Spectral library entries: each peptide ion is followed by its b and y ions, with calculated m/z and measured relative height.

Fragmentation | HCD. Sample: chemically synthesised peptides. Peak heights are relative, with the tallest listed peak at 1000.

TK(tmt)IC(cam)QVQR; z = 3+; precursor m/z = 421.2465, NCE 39
<peaks>
m/z=175.12 | I=1000 | ion=y1+
m/z=303.18 | I=150 | ion=y2+
m/z=402.25 | I=170 | ion=y3+
m/z=459.31 | I=930 | ion=b2+
m/z=530.30 | I=360 | ion=y4+
m/z=572.40 | I=140 | ion=b3+
m/z=580.84 | I=80 | ion=y7++
m/z=690.34 | I=520 | ion=y5+
m/z=803.42 | I=150 | ion=y6+
</peaks>

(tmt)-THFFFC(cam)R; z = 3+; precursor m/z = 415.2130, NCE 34
<peaks>
m/z=175.12 | I=200 | ion=y1+
m/z=234.64 | I=210 | ion=b2++
m/z=308.18 | I=80 | ion=b3++
m/z=331.22 | I=420 | ion=b1+
m/z=335.15 | I=160 | ion=y2+
m/z=381.71 | I=30 | ion=b4++
m/z=457.21 | I=10 | ion=y6++
m/z=468.28 | I=1000 | ion=b2+
m/z=482.22 | I=630 | ion=y3+
m/z=615.35 | I=80 | ion=b3+
m/z=629.29 | I=680 | ion=y4+
m/z=776.35 | I=150 | ion=y5+
</peaks>

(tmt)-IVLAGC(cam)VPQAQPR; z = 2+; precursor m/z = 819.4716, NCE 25
<peaks>
m/z=175.12 | I=30 | ion=y1+
m/z=272.17 | I=170 | ion=y2+
m/z=343.25 | I=1000 | ion=b1+
m/z=400.23 | I=70 | ion=y3+
m/z=442.32 | I=730 | ion=b2+
m/z=555.41 | I=670 | ion=b3+
m/z=626.44 | I=590 | ion=b4+
m/z=683.47 | I=130 | ion=b5+
m/z=696.38 | I=560 | ion=y6+
m/z=795.45 | I=130 | ion=y7+
m/z=843.50 | I=210 | ion=b6+
m/z=942.56 | I=530 | ion=b7+
m/z=955.48 | I=140 | ion=y8+
m/z=1012.50 | I=660 | ion=y9+
m/z=1083.54 | I=690 | ion=y10+
m/z=1196.62 | I=580 | ion=y11+
m/z=1238.71 | I=100 | ion=b10+
m/z=1295.69 | I=710 | ion=y12+
m/z=1366.77 | I=180 | ion=b11+
</peaks>

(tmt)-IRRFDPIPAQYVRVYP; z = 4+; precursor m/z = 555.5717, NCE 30
<peaks>
m/z=116.07 | I=395 | ion=y1+
m/z=279.13 | I=79 | ion=y2+
m/z=306.52 | I=184 | ion=b5+++
m/z=338.87 | I=79 | ion=b6+++
m/z=376.57 | I=158 | ion=b7+++
m/z=408.92 | I=184 | ion=b8+++
m/z=432.60 | I=263 | ion=b9+++
m/z=459.28 | I=1000 | ion=b5++
m/z=475.28 | I=158 | ion=b10+++
m/z=534.30 | I=105 | ion=y4+
m/z=564.35 | I=368 | ion=b7++
m/z=614.69 | I=263 | ion=b13+++
m/z=633.37 | I=211 | ion=y5+
m/z=647.72 | I=211 | ion=b14+++
m/z=648.39 | I=631 | ion=b9++
m/z=702.07 | I=395 | ion=b15+++
m/z=712.42 | I=342 | ion=b10++
m/z=793.95 | I=53 | ion=b11++
m/z=796.44 | I=368 | ion=y6+
m/z=924.49 | I=132 | ion=y7+
m/z=995.53 | I=53 | ion=y8+
m/z=1092.58 | I=53 | ion=y9+
</peaks>

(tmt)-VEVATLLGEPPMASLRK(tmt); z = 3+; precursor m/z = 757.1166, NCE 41
<peaks>
m/z=329.24 | I=170 | ion=b1+
m/z=376.28 | I=190 | ion=y1+
m/z=458.28 | I=460 | ion=b2+
m/z=516.32 | I=180 | ion=y7++
m/z=557.35 | I=310 | ion=b3+
m/z=564.84 | I=1000 | ion=y8++
m/z=628.39 | I=360 | ion=b4+
m/z=657.87 | I=60 | ion=y10++
m/z=714.42 | I=60 | ion=y11++
m/z=729.43 | I=640 | ion=b5+
m/z=732.49 | I=40 | ion=y4+
m/z=770.96 | I=30 | ion=y12++
m/z=803.53 | I=60 | ion=y5+
m/z=821.48 | I=20 | ion=y13++
m/z=842.52 | I=410 | ion=b6+
m/z=857.00 | I=40 | ion=y14++
m/z=934.57 | I=70 | ion=y6+
m/z=955.60 | I=170 | ion=b7+
m/z=1012.62 | I=170 | ion=b8+
m/z=1031.62 | I=350 | ion=y7+
m/z=1128.68 | I=730 | ion=y8+
m/z=1141.67 | I=190 | ion=b9+
m/z=1257.72 | I=50 | ion=y9+
m/z=1314.74 | I=280 | ion=y10+
m/z=1427.82 | I=140 | ion=y11+
m/z=1540.91 | I=40 | ion=y12+
m/z=1641.96 | I=40 | ion=y13+
m/z=1712.99 | I=30 | ion=y14+
</peaks>

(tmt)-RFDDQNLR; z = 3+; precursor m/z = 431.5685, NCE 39
<peaks>
m/z=175.12 | I=670 | ion=y1+
m/z=193.64 | I=210 | ion=b1++
m/z=267.17 | I=30 | ion=b2++
m/z=288.20 | I=190 | ion=y2+
m/z=324.69 | I=1000 | ion=b3++
m/z=382.20 | I=850 | ion=b4++
m/z=386.27 | I=20 | ion=b1+
m/z=402.25 | I=170 | ion=y3+
m/z=446.23 | I=200 | ion=b5++
m/z=503.25 | I=280 | ion=b6++
m/z=530.30 | I=220 | ion=y4+
m/z=533.34 | I=10 | ion=b2+
m/z=559.79 | I=50 | ion=b7++
m/z=645.33 | I=120 | ion=y5+
m/z=648.37 | I=20 | ion=b3+
m/z=760.36 | I=30 | ion=y6+
m/z=763.39 | I=40 | ion=b4+
m/z=891.45 | I=10 | ion=b5+
m/z=907.43 | I=30 | ion=y7+
m/z=1005.50 | I=20 | ion=b6+
</peaks>

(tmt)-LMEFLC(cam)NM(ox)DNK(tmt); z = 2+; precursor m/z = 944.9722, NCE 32
<peaks>
m/z=343.25 | I=610 | ion=b1+
m/z=376.28 | I=230 | ion=y1+
m/z=474.29 | I=350 | ion=b2+
m/z=490.32 | I=1000 | ion=y2+
m/z=603.34 | I=600 | ion=b3+
m/z=605.35 | I=170 | ion=y3+
m/z=750.41 | I=460 | ion=b4+
m/z=752.38 | I=40 | ion=y4+
m/z=863.49 | I=400 | ion=b5+
m/z=866.42 | I=80 | ion=y5+
m/z=1023.52 | I=160 | ion=b6+
m/z=1026.45 | I=130 | ion=y6+
m/z=1137.56 | I=130 | ion=b7+
m/z=1139.54 | I=70 | ion=y7+
m/z=1284.60 | I=20 | ion=b8+
m/z=1286.61 | I=70 | ion=y8+
m/z=1399.63 | I=120 | ion=b9+
m/z=1415.65 | I=50 | ion=y9+
m/z=1513.67 | I=30 | ion=b10+
m/z=1546.69 | I=60 | ion=y10+
</peaks>

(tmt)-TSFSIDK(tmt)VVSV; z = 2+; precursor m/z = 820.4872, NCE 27
<peaks>
m/z=331.22 | I=100 | ion=b1+
m/z=418.25 | I=50 | ion=b2+
m/z=565.32 | I=60 | ion=b3+
m/z=619.36 | I=110 | ion=b7++
m/z=652.35 | I=40 | ion=b4+
m/z=668.90 | I=460 | ion=b8++
m/z=718.43 | I=1000 | ion=b9++
m/z=760.51 | I=330 | ion=y5+
m/z=761.95 | I=380 | ion=b10++
m/z=765.43 | I=40 | ion=b5+
m/z=875.54 | I=60 | ion=y6+
m/z=880.46 | I=300 | ion=b6+
m/z=988.62 | I=20 | ion=y7+
m/z=1075.66 | I=50 | ion=y8+
m/z=1222.72 | I=40 | ion=y9+
m/z=1309.76 | I=70 | ion=y10+
</peaks>